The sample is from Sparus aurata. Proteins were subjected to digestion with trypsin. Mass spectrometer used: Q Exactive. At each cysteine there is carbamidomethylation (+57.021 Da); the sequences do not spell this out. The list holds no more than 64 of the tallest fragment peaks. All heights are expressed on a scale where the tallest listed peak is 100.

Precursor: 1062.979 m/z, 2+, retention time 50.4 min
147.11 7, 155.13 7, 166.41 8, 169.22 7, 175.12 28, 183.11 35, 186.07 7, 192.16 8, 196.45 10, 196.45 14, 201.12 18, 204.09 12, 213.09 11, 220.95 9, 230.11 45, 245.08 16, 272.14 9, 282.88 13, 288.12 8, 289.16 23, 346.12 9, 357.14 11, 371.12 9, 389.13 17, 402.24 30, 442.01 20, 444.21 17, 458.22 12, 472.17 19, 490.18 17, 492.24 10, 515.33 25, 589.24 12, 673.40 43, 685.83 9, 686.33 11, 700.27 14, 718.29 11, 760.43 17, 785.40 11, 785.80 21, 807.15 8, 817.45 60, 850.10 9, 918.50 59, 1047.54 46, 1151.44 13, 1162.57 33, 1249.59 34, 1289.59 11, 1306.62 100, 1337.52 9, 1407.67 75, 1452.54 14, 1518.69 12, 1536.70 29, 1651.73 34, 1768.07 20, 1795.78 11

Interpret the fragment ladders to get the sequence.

The precursor ion (m/z 1062.979, charge 2+) has a neutral mass of 2123.943 Da.

Start at 19.018 (water plus a proton) and follow the y series from the C-terminus:
y1 175.12: +156.10 = R
y2 289.16: +114.04 = N
y3 402.24: +113.08 = L/I
y4 515.33: +113.09 = L/I
y6 673.40: +158.07 = a gap that may be A + S, or G + T (this step gives no order)
y7 760.43: +87.03 = S
y8 817.45: +57.02 = G
y9 918.50: +101.05 = T
y10 1047.54: +129.04 = E
y11 1162.57: +115.03 = D
y12 1249.59: +87.02 = S
y13 1306.62: +57.03 = G
y14 1407.67: +101.05 = T
y15 1536.70: +129.03 = E
y16 1651.73: +115.03 = D
y18 1795.78: +144.05 = a gap that may be G + S (this step gives no order)
Intact peptide (MH+) less the final y ion: 329.17 = a gap, not read here

We read the b series from the N-terminus, starting from a proton (1.007):
b2 201.12: +200.11 = a gap that may be L/I + S, or T + V (this step gives no order)
b(n) 589.24: +388.12 = a gap, not read here
b(n) 718.29: +129.05 = E
b(n) 1452.54: +734.25 = a gap, not read here

Between the cleavages of b 201.12 and y 1795.78, by the precursor mass: 129.06 = E

Together the steps give [200.11 Da]E[144.05 Da]DETGSDETGS[158.07 Da]LLNR, with each open stretch written as its mass. Any L could be I.

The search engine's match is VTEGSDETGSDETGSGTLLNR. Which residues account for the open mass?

- VT: calculated 200.116, observed 200.11
- GS: calculated 144.053, observed 144.05
- GT: calculated 158.069, observed 158.07
The whole peptide comes to 2123.945 Da, against 2123.943 measured.

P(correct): 99%
Ion assignments:
175.12  y1
183.11  b2-H2O
201.12  b2
245.08  internal DE
272.14  y2-NH3
288.12  internal TEG
289.16  y2
346.12  internal DET
389.13  internal EGSD
402.24  y3
515.33  y4
589.24  b6
673.40  y6
700.27  b7-H2O
718.29  b7
760.43  y7
817.45  y8
918.50  y9
1047.54  y10
1162.57  y11
1249.59  y12
1289.59  y13-NH3
1306.62  y13
1407.67  y14
1452.54  b15
1518.69  y15-H2O
1536.70  y15
1651.73  y16
1795.78  y18